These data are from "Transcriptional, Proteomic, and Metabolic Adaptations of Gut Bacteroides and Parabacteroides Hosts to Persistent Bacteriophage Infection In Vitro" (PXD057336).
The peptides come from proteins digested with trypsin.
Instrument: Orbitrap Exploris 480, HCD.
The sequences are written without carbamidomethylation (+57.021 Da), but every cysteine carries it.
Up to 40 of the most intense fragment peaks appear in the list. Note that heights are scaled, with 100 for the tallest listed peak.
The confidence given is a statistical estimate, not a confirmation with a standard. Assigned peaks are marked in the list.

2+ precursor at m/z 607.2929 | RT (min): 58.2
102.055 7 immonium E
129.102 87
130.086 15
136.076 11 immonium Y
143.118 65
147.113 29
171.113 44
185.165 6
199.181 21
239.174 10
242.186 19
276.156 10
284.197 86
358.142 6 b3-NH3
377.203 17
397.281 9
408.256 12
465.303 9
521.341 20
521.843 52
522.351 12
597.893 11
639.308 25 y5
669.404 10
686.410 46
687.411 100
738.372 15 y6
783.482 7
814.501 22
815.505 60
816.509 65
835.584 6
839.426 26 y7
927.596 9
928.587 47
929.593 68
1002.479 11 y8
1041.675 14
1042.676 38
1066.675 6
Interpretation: NPYTVFESTR
Match confidence: very likely
PTMs: none; Molecular formula: C54H80N14O18; Calculated mass: 1212.5775 Da; Precursor mass error: -5.1 ppm; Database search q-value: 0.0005; Observed mass: 1212.571 Da; Order not fixed by the main ion series: N1-P2, F6-R10
Another precursor seems to contribute: GIIIKPLVTEK [z=2] - 147.113 y1, 171.113 b2, 276.156 y2, 284.197 b3, 377.203 y3, 397.281 b4, 686.410 y6, 814.501 y7